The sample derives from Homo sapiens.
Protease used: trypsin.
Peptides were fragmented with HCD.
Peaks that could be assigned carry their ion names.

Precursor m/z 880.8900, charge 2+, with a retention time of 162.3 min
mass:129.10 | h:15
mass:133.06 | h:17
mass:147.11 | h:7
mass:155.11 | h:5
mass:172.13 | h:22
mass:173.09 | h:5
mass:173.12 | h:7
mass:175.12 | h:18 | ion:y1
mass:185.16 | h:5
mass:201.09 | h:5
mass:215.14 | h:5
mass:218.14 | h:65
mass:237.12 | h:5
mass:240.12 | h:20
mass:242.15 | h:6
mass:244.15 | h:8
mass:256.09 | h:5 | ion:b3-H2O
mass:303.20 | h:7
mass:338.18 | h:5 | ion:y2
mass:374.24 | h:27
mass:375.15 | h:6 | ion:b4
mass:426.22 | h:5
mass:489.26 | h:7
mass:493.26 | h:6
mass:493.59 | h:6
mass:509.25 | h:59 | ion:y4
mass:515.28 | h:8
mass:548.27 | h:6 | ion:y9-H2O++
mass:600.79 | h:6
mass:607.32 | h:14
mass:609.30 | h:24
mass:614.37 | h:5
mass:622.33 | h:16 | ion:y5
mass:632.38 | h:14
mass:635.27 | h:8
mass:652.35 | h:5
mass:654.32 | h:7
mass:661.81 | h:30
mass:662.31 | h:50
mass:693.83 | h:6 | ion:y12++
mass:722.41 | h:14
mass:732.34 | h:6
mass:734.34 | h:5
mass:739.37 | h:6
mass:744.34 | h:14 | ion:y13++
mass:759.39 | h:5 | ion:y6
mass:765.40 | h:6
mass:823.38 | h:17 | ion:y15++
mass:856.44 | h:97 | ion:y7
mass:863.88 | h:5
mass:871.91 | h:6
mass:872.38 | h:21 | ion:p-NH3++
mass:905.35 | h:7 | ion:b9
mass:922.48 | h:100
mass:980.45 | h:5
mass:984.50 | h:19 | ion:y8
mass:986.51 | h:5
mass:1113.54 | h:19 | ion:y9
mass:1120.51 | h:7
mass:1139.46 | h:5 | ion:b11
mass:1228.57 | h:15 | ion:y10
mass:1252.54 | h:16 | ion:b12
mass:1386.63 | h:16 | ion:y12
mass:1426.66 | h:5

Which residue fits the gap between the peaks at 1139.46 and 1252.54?
Peak-to-peak difference 113.08; matches leucine or isoleucine (L/I), residue mass 113.08.

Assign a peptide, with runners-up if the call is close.
N(deam)SATSADEQPHIGNYR
Reliability: almost certain, 99%